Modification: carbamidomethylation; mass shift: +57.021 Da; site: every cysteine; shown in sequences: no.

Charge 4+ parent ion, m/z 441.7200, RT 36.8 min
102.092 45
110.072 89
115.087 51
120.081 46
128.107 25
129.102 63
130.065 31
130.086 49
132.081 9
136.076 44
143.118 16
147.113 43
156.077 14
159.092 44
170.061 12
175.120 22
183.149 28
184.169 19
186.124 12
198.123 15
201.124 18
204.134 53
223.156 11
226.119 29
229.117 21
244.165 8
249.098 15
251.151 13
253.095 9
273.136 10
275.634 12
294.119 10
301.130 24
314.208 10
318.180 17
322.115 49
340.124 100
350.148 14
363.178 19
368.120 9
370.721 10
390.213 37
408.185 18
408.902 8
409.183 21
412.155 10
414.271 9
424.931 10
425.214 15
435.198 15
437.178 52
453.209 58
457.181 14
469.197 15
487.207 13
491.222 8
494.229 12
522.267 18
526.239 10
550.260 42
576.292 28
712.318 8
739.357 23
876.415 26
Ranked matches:
1. SDHIPIPQHYWWGK (prob. 0.99)
Mods: none
Error: -4.0 ppm
Intensity explained: 63%
Bonds covered: 9 of 13
From protein: Carboxypeptidase Z (CPZ, Q66K79)
Position in protein: 343-356
Species: Homo sapiens
Ion assignments: 110.072 [immonium H], 129.102 [y1-H2O], 130.086 [y1-NH3], 136.076 [immonium Y], 147.113 [y1], 159.092 [immonium W], 186.124 [y2-H2O], 198.123 [internal-PQ-CO], 204.134 [y2], 223.156 [internal-HI-CO], 226.119 [internal-PQ], 251.151 [internal-HI], 253.095 [internal-DH], 273.136 [internal-HY-CO], 275.634 [b5++], 301.130 [internal-HY], 322.115 [b3-H2O], 340.124 [b3], 350.148 [internal-YW], 363.178 [internal-PQH], 390.213 [y3], 425.214 [a4], 435.198 [b4-H2O], 453.209 [b4], 487.207 [internal-HYW], 494.229 [y7-NH3++], 522.267 [a5], 526.239 [internal-PQHY], 550.260 [b5], 576.292 [y4], 712.318 [internal-PQHYW], 739.357 [y5], 876.415 [y6]

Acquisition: The biological source of the sample is Homo sapiens. Experimental condition: material: ejaculated spermatozoa. Proteolysis: trypsin. Fragmentation used: HCD.